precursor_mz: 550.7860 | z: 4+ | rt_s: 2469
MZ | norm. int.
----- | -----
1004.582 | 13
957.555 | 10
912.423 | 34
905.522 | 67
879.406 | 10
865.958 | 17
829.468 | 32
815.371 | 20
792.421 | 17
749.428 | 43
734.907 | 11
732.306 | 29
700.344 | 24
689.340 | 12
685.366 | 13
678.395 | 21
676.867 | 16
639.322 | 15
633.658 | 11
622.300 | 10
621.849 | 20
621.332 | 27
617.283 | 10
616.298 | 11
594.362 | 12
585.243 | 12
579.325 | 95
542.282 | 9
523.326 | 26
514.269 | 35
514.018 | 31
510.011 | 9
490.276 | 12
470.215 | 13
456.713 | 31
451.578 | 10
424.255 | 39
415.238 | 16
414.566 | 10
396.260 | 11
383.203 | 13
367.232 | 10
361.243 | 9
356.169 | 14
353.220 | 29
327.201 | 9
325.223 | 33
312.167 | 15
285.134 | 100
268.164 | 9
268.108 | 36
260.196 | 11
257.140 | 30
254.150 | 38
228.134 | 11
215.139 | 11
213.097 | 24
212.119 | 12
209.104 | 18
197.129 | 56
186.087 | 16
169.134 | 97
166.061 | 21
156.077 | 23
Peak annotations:
260.196 y2 +IK
361.243 y3 +T
829.468 y7
415.238 y7^2
957.555 y8 +K
414.566 y10^3 +HF
685.366 y11^2 +Q
734.907 y12^2 +V
490.276 y12^3
792.421 y13^2 +D
865.958 y14^2 +F
514.018 y17^4 +HAN
285.134 b2 +FH
356.169 b3 +A
470.215 b4 +N
617.283 b5 +F
732.306 b6 +D
676.867 y11-NH3^2
257.140 a2
514.269 y17^4+i
What it could be: {"FHANFDVQHFKPEEITIK": "99%"}
PTMs: none | Formula: C103H150N26O28 | Monoisotopic mass: 2199.1113 Da | Bonds covered: 12 of 17 | Observed mass: 2199.115 Da

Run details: Origin (species): Psylliodes chrysocephalus. Sample details: material: whole body, adult females (pool of 4). Digestion was done with trypsin. Instrument = Q Exactive; fragmentation = HCD.